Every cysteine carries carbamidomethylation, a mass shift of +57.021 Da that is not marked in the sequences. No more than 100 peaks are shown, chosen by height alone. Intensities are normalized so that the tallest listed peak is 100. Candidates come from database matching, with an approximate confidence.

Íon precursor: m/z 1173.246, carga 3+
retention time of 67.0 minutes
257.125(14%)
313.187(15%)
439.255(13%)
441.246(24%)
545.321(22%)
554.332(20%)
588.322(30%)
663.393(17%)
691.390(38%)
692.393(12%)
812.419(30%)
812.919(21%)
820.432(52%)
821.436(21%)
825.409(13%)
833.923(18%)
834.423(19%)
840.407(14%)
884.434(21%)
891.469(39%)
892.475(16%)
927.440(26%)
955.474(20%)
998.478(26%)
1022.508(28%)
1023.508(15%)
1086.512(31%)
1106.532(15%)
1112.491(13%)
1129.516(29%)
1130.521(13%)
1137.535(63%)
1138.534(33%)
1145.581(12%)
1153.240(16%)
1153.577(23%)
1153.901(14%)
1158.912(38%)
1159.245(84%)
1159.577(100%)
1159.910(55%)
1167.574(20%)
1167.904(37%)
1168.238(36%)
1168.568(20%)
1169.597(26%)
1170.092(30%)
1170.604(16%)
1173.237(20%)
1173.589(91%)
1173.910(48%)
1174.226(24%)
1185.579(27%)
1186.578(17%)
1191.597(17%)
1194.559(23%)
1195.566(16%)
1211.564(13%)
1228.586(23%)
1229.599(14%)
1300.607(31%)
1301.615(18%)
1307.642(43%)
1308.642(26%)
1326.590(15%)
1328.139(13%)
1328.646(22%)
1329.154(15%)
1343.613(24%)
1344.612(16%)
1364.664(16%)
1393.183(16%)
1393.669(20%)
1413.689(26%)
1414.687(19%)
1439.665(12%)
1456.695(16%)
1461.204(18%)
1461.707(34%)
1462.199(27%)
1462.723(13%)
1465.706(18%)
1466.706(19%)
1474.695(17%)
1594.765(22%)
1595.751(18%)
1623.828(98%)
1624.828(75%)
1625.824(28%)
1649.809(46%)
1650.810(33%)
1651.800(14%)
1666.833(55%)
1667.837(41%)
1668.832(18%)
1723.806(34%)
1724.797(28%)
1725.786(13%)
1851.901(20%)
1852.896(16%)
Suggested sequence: LAQQLHEAMDGLGTEEKPIIDVMASHDNK(+43.01)QR - highly likely
Modified residues: carbamylation on K29 | Share of listed intensity explained: 52% | Backbone bonds with an ion: 23 of 30 | Order not fixed by the main ion series: L1-Q3, P18-I19, H26-D27, N28-R31
Explained peaks: b10 at 1137.54 | y14 at 1666.83 | b7 at 820.43 | y14-NH3 at 1649.81 | b12 at 1307.64 | y14 13C at 1667.84 | b8 at 891.47 | b6 at 691.39 | precursor-NH3³⁺ 13C at 1167.90 | precursor-NH3³⁺ 13C2 at 1168.24 | b16 at 1723.81 | b10 13C at 1138.53 | y14-NH3 13C at 1650.81 | y4 at 588.32 | y9 at 1129.52 | b9 at 1022.51 | b16 13C at 1724.80 | y8 at 998.48 | b12 13C at 1308.64 | y7 at 927.44 | b4 at 441.25 | y11 at 1343.61 | b11 at 1194.56 | y10 at 1228.59 | b15 at 1594.77 | b7 13C at 821.44 | b17 at 1851.90 | precursor-NH3³⁺ at 1167.57 | b5 at 554.33 | precursor³⁺ at 1173.24 | precursor-NH3³⁺ 13C3 at 1168.57 | b14 13C at 1466.71 | y14²⁺ 13C at 834.42 | y14²⁺ at 833.92 | y14 13C2 at 1668.83 | b14 at 1465.71 | a6 at 663.39 | b17 13C at 1852.90 | y12 at 1456.70 | b11 13C at 1195.57 | b13 at 1364.66 | y11 13C at 1344.61 | b8 13C at 892.48 | b9 13C at 1023.51 | y11-NH3 at 1326.59 | b3 at 313.19 | y14-NH3 13C2 at 1651.80 | y10 13C at 1229.60 | y6 at 840.41 | int. QQ at 257.13 | y9 13C at 1130.52 | y9-NH3 at 1112.49 | b16 13C2 at 1725.79 | y10-NH3 at 1211.56 | y14-NH3²⁺ at 825.41 | int. PIID at 439.26 | y12-NH3 at 1439.67 | b6 13C at 692.39 | b21²⁺ at 1145.58

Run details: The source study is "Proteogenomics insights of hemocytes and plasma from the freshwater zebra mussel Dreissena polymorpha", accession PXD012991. Organism: Dreissena polymorpha. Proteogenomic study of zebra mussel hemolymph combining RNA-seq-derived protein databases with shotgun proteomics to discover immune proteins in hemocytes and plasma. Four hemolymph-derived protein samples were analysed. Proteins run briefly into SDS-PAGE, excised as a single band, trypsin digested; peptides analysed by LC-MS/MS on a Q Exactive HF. Proteolysis: trypsin.